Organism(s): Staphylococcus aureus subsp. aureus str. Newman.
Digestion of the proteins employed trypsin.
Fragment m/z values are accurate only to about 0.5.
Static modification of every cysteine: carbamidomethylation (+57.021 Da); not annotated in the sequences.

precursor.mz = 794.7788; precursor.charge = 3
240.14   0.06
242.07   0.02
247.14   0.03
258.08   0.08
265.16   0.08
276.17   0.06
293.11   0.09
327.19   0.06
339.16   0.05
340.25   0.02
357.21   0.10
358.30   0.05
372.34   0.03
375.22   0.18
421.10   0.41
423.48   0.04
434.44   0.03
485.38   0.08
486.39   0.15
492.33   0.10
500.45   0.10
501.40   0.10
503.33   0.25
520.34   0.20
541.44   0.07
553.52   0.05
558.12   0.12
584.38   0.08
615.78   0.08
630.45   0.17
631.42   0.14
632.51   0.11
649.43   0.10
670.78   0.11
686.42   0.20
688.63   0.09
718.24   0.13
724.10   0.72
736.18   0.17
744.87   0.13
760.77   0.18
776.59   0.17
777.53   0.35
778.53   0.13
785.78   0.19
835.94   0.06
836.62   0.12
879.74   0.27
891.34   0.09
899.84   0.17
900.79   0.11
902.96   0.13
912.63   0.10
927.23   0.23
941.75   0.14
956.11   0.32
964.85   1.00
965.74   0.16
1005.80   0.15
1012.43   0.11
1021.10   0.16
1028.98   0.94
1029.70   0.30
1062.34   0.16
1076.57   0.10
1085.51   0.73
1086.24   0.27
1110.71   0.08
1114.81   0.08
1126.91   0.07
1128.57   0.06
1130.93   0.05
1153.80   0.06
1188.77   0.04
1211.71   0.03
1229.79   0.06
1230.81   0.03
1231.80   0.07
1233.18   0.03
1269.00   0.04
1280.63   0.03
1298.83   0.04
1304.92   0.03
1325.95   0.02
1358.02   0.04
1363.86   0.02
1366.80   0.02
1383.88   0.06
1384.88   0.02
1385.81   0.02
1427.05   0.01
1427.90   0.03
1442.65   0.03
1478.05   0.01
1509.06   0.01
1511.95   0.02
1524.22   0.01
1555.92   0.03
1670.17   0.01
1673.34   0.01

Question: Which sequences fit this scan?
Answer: NVIKEQSLLQDDKQIEQIIK
Certainty: 99%

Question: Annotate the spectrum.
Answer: {"964.85": "y16^2", "1028.98": "y17^2", "1085.51": "y18^2", "724.10": "y18^3", "686.42": "y17^3", "630.45": "y5", "899.84": "y15^2", "736.18": "y12^2", "1062.34": "b18^2", "1005.80": "b17^2", "941.75": "b16^2", "558.12": "y9^2 or y14^3", "501.40": "y4", "912.63": "b8", "500.45": "y8^2", "293.11": "b5^2", "584.38": "b5", "1114.81": "y9", "835.94": "y14^2", "1383.88": "b12", "1153.80": "b10", "327.19": "b3", "1229.79": "y10", "1211.71": "y10-H2O", "372.34": "y6^2", "1230.81": "y10+i", "1384.88": "b12+i", "1511.95": "b13"}

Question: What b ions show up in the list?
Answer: b3, b5, b8, b10, b12, b13, b16, b17 and b18.

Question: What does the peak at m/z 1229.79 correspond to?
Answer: m/z 1229.79, ion y10, the last 10 residues (DDKQIEQIIK), charge 1+.

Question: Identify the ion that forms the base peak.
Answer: m/z: 964.85 | Ion: y16^2 | Description: the last 16 residues (EQSLLQDDKQIEQIIK), charge 2+